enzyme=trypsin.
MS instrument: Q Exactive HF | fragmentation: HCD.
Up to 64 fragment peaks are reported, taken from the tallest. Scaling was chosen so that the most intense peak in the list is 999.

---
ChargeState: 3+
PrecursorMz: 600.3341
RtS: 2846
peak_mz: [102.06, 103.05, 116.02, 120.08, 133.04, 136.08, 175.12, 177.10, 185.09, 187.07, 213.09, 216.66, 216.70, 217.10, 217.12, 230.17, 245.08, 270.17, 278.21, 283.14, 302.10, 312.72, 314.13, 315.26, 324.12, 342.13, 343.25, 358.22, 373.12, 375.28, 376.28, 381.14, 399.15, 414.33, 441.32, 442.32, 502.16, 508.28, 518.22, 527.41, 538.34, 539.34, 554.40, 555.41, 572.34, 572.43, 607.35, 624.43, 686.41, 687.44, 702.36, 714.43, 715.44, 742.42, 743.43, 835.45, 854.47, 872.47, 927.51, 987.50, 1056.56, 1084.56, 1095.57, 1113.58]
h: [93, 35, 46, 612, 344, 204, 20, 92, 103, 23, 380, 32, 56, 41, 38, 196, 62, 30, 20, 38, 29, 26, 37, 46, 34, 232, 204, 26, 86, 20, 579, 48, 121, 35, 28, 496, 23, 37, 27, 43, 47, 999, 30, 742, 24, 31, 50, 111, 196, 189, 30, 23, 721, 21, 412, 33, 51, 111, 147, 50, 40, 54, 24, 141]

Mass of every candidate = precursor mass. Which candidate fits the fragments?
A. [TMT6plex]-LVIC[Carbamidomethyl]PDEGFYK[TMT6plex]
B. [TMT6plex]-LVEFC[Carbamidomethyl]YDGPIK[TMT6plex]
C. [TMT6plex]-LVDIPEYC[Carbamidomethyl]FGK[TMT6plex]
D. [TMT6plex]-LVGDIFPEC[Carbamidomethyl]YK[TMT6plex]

[TMT6plex]-LVIC[Carbamidomethyl]PDEGFYK[TMT6plex], listed as A. A count of matched b and y ions gives 15 for A, 3 for B, 3 for C and 5 for D.

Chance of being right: 0.99
Annotated peaks:
102.06,immonium E
120.08,immonium F
133.04,immonium C(cam)
136.08,immonium Y
185.09,internal-PD-CO
187.07,internal-EG
213.09,internal-PD
230.17,whole tag
245.08,internal-DE
270.17,y2 2+
302.10,internal-DEG
315.26,a1
324.12,internal-PDE-H2O
342.13,internal-PDE
343.25,b1
373.12,internal-C[Carbamidomethyl]PD
376.28,y1
399.15,internal-PDEG
414.33,a2
442.32,b2
502.16,internal-C[Carbamidomethyl]PDE
527.41,a3
539.34,y2
555.41,b3
686.41,y3
687.44,a4
715.44,b4
743.43,y4
854.47,y5-H2O
872.47,y5
927.51,b6
987.50,y6
1056.56,b7
1084.56,y7
1095.57,b8-H2O
1113.58,b8